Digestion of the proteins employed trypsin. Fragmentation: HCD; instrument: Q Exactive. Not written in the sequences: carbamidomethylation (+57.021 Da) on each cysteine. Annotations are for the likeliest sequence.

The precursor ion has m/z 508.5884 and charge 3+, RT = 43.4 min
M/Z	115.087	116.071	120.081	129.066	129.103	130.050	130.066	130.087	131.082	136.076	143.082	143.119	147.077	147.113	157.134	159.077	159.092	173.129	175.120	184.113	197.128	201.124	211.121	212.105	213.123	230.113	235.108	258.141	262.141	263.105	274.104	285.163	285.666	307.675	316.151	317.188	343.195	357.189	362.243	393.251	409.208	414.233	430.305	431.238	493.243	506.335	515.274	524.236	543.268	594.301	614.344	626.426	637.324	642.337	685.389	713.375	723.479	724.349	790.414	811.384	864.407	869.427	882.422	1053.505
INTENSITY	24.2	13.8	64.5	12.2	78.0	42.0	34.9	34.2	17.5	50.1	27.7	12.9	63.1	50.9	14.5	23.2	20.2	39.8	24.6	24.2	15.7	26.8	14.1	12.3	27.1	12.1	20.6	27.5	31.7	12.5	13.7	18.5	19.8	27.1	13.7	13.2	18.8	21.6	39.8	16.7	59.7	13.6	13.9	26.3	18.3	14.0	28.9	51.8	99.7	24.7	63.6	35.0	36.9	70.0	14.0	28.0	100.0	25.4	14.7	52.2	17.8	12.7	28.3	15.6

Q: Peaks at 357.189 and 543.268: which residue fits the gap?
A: The step is 186.079; tryptophan (W) has residue mass 186.079 and matches it.

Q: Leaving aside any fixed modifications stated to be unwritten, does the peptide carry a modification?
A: Modifications to report: none.

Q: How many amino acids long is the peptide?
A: 13 residues in total.

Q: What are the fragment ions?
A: 120.081 (immonium F), 129.103 (y(1)-H2O), 130.087 (y(1)-NH3), 147.113 (y(1)), 159.092 (immonium W), 211.121 (b(2)-NH3), 262.141 (y(2)), 316.151 (internal-SLD), 357.189 (b(3)), 409.208 (y(3)), 515.274 (a(4)), 524.236 (y(4)), 543.268 (b(4)), 614.344 (a(5)), 637.324 (y(5)), 642.337 (b(5)), 713.375 (b(6)), 724.349 (y(6)), 811.384 (y(7)), 864.407 (y(8)-H2O), 869.427 (b(8)-H2O), 882.422 (y(8))

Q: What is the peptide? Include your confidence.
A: AREWVASSLDFDK - 99%